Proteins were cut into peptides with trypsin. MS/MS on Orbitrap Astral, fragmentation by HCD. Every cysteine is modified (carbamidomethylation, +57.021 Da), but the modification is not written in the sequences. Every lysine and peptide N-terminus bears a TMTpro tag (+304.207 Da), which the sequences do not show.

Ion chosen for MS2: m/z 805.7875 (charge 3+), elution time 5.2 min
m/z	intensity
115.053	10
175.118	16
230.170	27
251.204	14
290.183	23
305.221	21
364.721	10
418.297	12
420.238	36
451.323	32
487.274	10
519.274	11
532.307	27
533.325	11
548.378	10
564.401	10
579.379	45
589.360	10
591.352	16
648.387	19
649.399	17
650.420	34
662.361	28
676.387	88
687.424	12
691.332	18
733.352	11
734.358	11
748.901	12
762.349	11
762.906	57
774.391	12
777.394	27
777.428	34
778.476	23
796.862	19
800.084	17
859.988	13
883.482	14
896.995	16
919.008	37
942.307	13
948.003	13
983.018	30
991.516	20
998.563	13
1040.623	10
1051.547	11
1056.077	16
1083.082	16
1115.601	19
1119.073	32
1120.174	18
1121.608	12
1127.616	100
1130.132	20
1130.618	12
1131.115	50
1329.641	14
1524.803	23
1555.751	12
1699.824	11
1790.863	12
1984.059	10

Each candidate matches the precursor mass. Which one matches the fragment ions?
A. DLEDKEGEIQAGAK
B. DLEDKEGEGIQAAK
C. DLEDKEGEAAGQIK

DLEDKEGEIQAGAK, listed as A. The b and y ion matches total 14 for A, 9 for B and 10 for C.

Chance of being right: 99%
Ions assigned: 762.906 b8^2, 579.379 y3, 919.008 b11^2, 420.238 b1, 650.420 y4, 451.323 y1, 983.018 b13^2, 662.361 b3, 777.394 b4, 778.476 y5, 1524.803 b8, 883.482 b10^2, 998.563 y13^2, 533.325 b2